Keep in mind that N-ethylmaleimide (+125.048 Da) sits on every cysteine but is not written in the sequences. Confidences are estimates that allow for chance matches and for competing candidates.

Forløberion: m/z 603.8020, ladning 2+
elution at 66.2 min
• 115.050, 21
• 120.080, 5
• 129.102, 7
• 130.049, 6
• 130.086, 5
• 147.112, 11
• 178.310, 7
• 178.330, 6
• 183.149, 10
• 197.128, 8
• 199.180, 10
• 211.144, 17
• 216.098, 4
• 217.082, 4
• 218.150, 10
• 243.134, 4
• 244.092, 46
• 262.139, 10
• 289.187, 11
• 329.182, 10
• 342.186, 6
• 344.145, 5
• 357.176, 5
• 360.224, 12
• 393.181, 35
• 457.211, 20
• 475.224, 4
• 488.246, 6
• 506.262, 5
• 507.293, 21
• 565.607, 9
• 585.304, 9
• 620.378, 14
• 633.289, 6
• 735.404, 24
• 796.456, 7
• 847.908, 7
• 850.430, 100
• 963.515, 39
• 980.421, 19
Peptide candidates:
- GGEIDDIFAAAK [0.99]
PTMs: none
Chemical formula: C53H83N13O19
Theoretical neutral mass: 1205.5928 Da
Explained intensity: 63%
Backbone bonds with an ion: 10 of 11
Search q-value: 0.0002
Measured neutral mass: 1205.589 Da
Order not shown by the fragments: none
Assignments: y1 = 147.112; y2 = 218.150; y3 = 289.187; y4 = 360.224; y5 = 507.293; y6 = 620.378; y7 = 735.404; y8 = 850.430; y9 = 963.515; b2 = 115.050; b3 = 244.092; b4 = 357.176; y1-H2O = 129.102; y1-NH3 = 130.086; a3 = 216.098; a4 = 329.182; internal EI = 243.134; internal IDD = 344.145; F immonium = 120.080

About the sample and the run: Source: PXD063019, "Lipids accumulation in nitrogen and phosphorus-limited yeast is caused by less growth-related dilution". The study covers Yarrowia lipolytica and Rhodotorula toruloides. Sample details: strain: IFO0880; material: cells; method: label-free data-dependent acquisition, Orbitrap Fusion Lumos. Digestion was done with trypsin. For these spectra the fragmentation method was HCD.